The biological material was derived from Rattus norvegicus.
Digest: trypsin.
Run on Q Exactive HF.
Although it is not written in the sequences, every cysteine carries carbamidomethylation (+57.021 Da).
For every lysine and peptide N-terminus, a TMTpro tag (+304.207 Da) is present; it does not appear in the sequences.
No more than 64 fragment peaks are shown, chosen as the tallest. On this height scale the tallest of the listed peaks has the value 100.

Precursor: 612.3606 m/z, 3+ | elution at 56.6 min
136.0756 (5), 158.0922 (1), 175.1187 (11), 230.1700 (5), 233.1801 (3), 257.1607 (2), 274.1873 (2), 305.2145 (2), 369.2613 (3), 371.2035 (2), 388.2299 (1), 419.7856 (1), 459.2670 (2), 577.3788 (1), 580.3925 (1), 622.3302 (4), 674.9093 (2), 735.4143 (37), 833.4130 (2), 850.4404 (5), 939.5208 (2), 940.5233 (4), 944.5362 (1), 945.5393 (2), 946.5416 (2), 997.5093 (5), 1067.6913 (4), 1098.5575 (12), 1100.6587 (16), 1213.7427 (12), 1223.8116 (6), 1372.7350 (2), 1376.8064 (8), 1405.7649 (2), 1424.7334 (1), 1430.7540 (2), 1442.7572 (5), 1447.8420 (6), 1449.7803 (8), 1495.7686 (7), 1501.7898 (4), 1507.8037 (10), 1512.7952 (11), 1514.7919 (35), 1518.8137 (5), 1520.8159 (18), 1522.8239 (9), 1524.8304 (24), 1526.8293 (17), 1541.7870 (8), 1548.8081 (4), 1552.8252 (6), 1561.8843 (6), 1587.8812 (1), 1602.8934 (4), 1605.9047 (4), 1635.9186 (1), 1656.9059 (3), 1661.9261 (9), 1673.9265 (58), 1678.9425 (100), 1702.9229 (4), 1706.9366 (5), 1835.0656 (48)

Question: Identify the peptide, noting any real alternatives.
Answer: KTFDLYANVR
Reliability: 0.99

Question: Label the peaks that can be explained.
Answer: 1835.07 [prec] | 735.41 [y_6] | 1100.66 [b_4] | 1213.74 [b_5] | 1098.56 [y_9] | 175.12 [y_1] | 1376.81 [b_6] | 1561.88 [b_8] | 1447.84 [b_7] | 136.08 [imm Y] | 850.44 [y_7] | 997.51 [y_8] | 622.33 [y_5] | 369.26 [b_1(2+)] | 371.20 [y_3-NH3] | 305.21 [intact tag] | 257.16 [y_2-NH3] | 459.27 [y_4] | 274.19 [y_2] | 833.41 [y_7-NH3] | 158.09 [y_1-NH3] | 388.23 [y_3] | 419.79 [b_2(2+)]

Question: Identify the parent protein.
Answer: Isocitrate dehydrogenase [NAD] subunit alpha, mitochondrial (Idh3a, Q99NA5), residues 116 to 125.

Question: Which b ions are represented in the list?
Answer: b1, b2, b4, b5, b6, b7 and b8.

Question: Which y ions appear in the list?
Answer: y1, y2, y3, y4, y5, y6, y7, y8 and y9.

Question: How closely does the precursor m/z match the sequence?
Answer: The mass error is +0.1 ppm, as the calculated m/z is 612.3605.